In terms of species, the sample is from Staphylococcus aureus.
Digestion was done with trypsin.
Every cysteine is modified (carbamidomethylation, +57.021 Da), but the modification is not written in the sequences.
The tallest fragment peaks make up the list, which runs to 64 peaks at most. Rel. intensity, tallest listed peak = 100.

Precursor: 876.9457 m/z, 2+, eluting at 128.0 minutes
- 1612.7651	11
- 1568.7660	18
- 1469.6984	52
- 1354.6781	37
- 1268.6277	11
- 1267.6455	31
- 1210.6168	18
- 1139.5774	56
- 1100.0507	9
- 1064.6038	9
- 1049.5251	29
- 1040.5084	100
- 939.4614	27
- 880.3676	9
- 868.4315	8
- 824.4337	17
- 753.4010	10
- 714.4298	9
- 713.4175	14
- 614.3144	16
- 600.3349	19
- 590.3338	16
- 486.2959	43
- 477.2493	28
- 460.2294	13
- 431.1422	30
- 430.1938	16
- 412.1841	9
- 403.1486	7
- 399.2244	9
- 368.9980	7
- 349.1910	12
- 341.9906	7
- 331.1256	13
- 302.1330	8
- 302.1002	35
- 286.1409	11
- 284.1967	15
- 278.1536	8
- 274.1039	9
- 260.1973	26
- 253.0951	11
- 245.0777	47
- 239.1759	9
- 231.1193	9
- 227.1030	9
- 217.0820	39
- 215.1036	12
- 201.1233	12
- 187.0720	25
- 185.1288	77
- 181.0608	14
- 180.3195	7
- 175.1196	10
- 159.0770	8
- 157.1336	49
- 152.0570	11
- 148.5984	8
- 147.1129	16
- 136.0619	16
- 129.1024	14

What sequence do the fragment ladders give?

Since the precursor at m/z 876.9457 has charge 2+, its neutral mass is 1751.877 Da.

y series from the C-terminal end, starting value H2O + H+ (19.018):
y1 147.1129: +128.0951 = K
y2 278.1536: +131.0407 = M
y3 349.1910: +71.0374 = A
y4 477.2493: +128.0583 = Q
y5 590.3338: +113.0845 = L/I
y6 753.4010: +163.0672 = Y
y7 824.4337: +71.0327 = A
y8 939.4614: +115.0277 = D
y9 1040.5084: +101.0470 = T
y10 1139.5774: +99.0690 = V
y11 1210.6168: +71.0394 = A
y12 1267.6455: +57.0287 = G
y13 1354.6781: +87.0326 = S
y14 1469.6984: +115.0203 = D
y15 1568.7660: +99.0676 = V
Remainder from the last y ion to MH+: 184.12 = a gap that may be A + L/I (this step gives no order)

b-ion ladder, read starting at the N-terminus, from a single proton (1.007):
b2 185.1288: +184.1215 = a gap that may be A + L/I (this step gives no order)
b3 284.1967: +99.0679 = V
b4 399.2244: +115.0277 = D
b ion 614.3144: +215.0900 = a gap that may be N + T, or Q + S (this step gives no order)

These steps get as far as [gap 184.1215]VDSGAVTDAYLQAMK, leaving the gaps open. Any L could be I.

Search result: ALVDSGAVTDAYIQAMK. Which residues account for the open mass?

Gap 184.1215 -> AL (184.121)
Total: 1751.876 Da calculated, 1751.877 Da from the precursor.

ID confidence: high, 99%
Matched peaks:
147.1129: y1
278.1536: y2
349.1910: y3
477.2493: y4
590.3338: y5
753.4010: y6
824.4337: y7
939.4614: y8
1040.5084: y9
1139.5774: y10
1210.6168: y11
1267.6455: y12
1354.6781: y13
1469.6984: y14
1568.7660: y15
185.1288: b2
284.1967: b3
399.2244: b4
614.3144: b7
129.1024: y1-H2O
157.1336: a2
868.4315: precursor-NH3++
159.0770: int DA-CO
187.0720: int DA
201.1233: int VT
215.1036: int VD
217.0820: int TD
302.1330: int VDS
331.1256: int DSGA
Another precursor seems to contribute: DEGEVTASDITHDSDVEILNPELK/3 at m/z 876.08, with b2 245.0777, y2 260.1973, b3 302.1002, b4 431.1422, y4 486.2959, y5 600.3349, y6 713.4175